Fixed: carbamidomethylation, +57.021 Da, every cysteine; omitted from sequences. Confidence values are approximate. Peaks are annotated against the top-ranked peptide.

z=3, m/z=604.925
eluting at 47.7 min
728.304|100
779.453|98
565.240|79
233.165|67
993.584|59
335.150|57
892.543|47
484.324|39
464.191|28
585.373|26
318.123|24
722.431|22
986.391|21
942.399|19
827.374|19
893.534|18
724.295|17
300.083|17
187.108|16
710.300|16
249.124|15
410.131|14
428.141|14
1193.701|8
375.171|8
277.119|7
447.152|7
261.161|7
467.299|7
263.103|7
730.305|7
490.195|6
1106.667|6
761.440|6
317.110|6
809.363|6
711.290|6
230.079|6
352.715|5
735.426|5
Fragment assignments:
- 335.15: y2
- 464.19: y3
- 565.24: y4
- 728.30: y5
- 827.37: y6
- 942.40: y7
- 375.17: b3
- 490.20: b4
- 724.30: b6
- 986.39: b8
- 318.12: y2-NH3
- 710.30: y5-H2O
- 711.29: y5-NH3
- 809.36: y6-H2O
- 263.10: internal FD
Candidate: MKDDSFFDVYTECR
Confidence in the match: secure, 99%
PTMs: only the fixed ones
Cleavages seen: 9 of 13
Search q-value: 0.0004
Peptide ends: one end was not made by the enzyme

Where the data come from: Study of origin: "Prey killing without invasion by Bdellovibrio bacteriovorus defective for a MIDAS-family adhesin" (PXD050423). Conditions of this sample: organism: Escherichia coli prey with Bdellovibrio bacteriovorus predator; strain: B. bacteriovorus HD100 Δbd0875 on E. coli S17-1; material: empty bdelloplasts enriched by Percoll gradient; genotype: predator deletion of bd0875 (MIDAS adhesin). The protease here was trypsin. Note that the data were acquired on Q Exactive with HCD fragmentation.